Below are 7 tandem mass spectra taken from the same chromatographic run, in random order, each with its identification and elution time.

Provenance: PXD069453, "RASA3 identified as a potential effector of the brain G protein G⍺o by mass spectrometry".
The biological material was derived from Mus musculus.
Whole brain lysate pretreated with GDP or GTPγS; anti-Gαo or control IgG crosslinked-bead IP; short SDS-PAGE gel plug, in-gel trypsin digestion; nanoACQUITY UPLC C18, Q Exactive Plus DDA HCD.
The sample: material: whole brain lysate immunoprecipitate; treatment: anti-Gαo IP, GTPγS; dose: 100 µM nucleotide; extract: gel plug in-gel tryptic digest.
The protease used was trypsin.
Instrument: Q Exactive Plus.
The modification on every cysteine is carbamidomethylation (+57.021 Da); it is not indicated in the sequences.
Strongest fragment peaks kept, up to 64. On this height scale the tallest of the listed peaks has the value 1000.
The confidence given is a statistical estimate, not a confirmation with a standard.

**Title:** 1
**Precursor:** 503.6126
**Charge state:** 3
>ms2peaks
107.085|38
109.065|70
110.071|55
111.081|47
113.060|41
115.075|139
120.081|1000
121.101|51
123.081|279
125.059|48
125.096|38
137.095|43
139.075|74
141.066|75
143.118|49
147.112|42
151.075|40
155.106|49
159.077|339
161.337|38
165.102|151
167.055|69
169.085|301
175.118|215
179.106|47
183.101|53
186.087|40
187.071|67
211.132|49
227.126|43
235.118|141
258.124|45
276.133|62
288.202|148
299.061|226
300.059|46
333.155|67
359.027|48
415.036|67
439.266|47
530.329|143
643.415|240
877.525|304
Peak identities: y1 +R (175.118); y2 +L (288.202); y4 +LE (530.329); y5 +L (643.415); y7 +PH (877.525); y7(2+) (439.266); b2 +DA (187.071); a2 (159.077); int QG (186.087); int PH (235.118); int FQ (276.133); int FQG (333.155); Imm-H (110.071); Imm-F (120.081)
Suggested sequence: DAFQGLPHLLELR
Confidence in the match: confident
RT: 152.0 min

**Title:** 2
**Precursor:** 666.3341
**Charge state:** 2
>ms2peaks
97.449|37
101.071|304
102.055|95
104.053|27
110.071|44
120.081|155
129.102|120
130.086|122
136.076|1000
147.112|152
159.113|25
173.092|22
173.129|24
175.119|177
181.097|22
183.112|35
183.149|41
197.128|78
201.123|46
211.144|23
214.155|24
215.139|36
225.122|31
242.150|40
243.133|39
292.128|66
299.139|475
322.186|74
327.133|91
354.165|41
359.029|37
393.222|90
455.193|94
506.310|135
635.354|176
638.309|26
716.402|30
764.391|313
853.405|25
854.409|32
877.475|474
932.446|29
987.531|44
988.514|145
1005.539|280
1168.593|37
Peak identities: y1 +R (175.119); y2 +F (322.186); y3 +A (393.222); y4 +L (506.310); y5 +E (635.354); y6 +E (764.391); y7 +L (877.475); y8 +Q (1005.539); y9 +Y (1168.593); b2 +YY (327.133); b3 +Q (455.193); y8-H2O (987.531); y8-NH3 (988.514); a2 (299.139); int QL-CO (214.155); int LE-CO (215.139); int LE-H2O (225.122); int QL (242.150); int LE (243.133); int YQ (292.128); Imm-Q (101.071); Imm-E (102.055); Imm-F (120.081); Imm-Y (136.076)
Suggested sequence: YYQLEELAFR
Confidence in the match: confident
RT: 129.1 min

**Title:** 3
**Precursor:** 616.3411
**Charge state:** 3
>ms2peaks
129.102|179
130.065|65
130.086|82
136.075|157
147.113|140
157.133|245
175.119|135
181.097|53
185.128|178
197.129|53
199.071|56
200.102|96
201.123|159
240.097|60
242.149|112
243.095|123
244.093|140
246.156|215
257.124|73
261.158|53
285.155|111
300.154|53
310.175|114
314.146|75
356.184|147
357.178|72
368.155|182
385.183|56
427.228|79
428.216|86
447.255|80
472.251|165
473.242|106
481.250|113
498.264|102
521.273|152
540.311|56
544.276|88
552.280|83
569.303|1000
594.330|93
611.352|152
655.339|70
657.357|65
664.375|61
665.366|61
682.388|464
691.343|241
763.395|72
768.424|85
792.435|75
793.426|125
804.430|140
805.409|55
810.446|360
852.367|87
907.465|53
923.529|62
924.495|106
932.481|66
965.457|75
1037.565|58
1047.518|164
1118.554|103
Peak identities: y1 +R (175.119); y2 +A (246.156); y4 +PE (472.251); y5 +P (569.303); y5(2+) (285.155); y8 +LQL (923.529); b2 +QQ (257.124); b3 +Q (385.183); b4 +L (498.264); b5 +L (611.352); b6 +A (682.388); b7 +Q (810.446); b8 +N (924.495); b9 +L (1037.565); y5-NH3 (552.280); b2-NH3 (240.097); b3-NH3 (368.155); b5-NH3 (594.330); b6-H2O (664.375); b6-NH3 (665.366); b7-H2O (792.435); b7-NH3 (793.426); b8-NH3 (907.465); int LA-CO (157.133); int LA (185.128); int AQ (200.102); int QL (242.149); int AQN (314.146); int LAQN (427.228)
Suggested sequence: QQQLLAQNLQLPPEAR
Confidence in the match: confident
RT: 115.0 min

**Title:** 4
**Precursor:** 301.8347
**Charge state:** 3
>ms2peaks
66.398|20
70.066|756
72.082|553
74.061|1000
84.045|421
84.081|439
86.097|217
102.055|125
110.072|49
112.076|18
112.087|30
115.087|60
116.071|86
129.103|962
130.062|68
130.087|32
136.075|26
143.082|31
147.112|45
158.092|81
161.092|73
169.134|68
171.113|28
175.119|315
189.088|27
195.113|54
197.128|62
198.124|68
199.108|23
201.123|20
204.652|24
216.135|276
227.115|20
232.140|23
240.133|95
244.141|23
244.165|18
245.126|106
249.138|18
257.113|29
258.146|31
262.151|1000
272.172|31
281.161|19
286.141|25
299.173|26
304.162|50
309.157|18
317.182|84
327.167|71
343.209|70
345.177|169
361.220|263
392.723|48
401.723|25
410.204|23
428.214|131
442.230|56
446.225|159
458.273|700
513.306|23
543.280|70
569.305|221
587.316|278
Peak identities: y1 +R (175.119); y2 +S (262.151); y3 +V (361.220); y4 +P (458.273); y5 +E (587.316); y7(2+) +SK (401.723); b2 +TS (189.088); b3 +K (317.182); b4 +E (446.225); b5 +P (543.280); y1-NH3 (158.092); y2-H2O (244.141); y2-NH3 (245.126); y3-H2O (343.209); y5-H2O (569.305); y7-H2O(2+) (392.723); b3-H2O (299.173); b4-H2O (428.214); a1 (74.061); a2 (161.092); int PV-CO (169.134); int PV (197.128); int SK-H2O (198.124); int SK (216.135); int KE-H2O (240.133); int KE (258.146); int SKE-H2O (327.167); int SKE (345.177); int SKEP (442.230); Imm-P (70.066); Imm-V (72.082); Imm-E-H2O (84.045); Imm-K-NH3 (84.081); Imm-E (102.055); Imm-R-NH3 (112.087)
Suggested sequence: TSKEPVSR
Confidence in the match: confident
RT: 16.7 min

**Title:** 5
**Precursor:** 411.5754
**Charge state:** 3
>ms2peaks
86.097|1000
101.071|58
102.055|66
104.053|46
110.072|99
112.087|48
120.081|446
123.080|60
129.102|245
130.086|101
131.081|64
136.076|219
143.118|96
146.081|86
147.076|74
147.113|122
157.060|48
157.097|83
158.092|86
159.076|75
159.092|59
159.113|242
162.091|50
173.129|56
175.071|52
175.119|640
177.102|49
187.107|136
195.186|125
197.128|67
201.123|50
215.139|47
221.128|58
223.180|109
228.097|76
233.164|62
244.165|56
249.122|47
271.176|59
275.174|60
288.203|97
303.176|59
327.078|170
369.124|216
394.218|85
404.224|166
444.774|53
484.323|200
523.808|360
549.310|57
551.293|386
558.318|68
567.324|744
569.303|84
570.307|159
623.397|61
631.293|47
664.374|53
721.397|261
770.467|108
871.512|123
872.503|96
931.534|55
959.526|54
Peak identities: y1 +R (175.119); y2 +I (288.203); y4 +PV (484.323); y7(2+) +TFR (444.774); y9(2+) +SA (523.808); y10(2+) +S (567.324); b2 +VS (187.107); y1-NH3 (158.092); y2-NH3 (271.176); y5-NH3 (623.397); y6-NH3 (770.467); y7-NH3 (871.512); y10-H2O(2+) (558.318); a2 (159.113); int SA-CO (131.081); int SS-CO (147.076); int SS-H2O (157.060); int SA (159.076); int SS (175.071); int PV (197.128); int TF-CO (221.128); int TF (249.122); Imm-L/I (86.097); Imm-R-NH3 (112.087); Imm-F (120.081)
Suggested sequence: VSSATFRPVIR
Confidence in the match: confident
RT: 71.8 min

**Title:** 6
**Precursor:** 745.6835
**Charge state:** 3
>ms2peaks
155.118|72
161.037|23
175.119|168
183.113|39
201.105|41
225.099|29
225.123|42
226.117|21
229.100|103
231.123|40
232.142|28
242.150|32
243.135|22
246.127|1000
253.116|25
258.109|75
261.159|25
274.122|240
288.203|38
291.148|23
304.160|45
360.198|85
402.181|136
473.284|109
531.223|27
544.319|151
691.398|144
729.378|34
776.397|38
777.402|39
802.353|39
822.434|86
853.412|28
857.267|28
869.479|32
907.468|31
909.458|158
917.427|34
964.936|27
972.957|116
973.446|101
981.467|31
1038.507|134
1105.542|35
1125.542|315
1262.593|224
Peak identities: y1 +R (175.119); y2 +G (232.142); y3 +Q (360.198); y4 +L (473.284); y5 +A (544.319); y6 +F (691.398); y7 +M (822.434); y8 +S (909.458); y9 +E (1038.507); y10 +S (1125.542); y11 +H (1262.593); y16(2+) (917.427); y17(2+) +Q (981.467); b2 +CL (274.122); b3 +Q (402.181); b4 +E (531.223); b8 (973.446); y17-NH3(2+) (972.957); a2 (246.127); int HS (225.099); int LQ (242.150); int QE (258.109)
Suggested sequence: CLQEAENKHSESMFALQGR
Confidence in the match: confident
RT: 77.0 min

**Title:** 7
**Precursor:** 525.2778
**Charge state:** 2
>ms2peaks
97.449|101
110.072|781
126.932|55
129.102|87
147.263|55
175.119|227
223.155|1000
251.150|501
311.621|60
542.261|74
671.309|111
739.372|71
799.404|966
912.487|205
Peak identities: y1 +R (175.119); y5 (671.309); y6 +K (799.404); y7 +I (912.487); b2 +HI (251.150); a2 (223.155); Imm-H (110.072)
Suggested sequence: HIKETHER
Confidence in the match: confident
RT: 10.1 min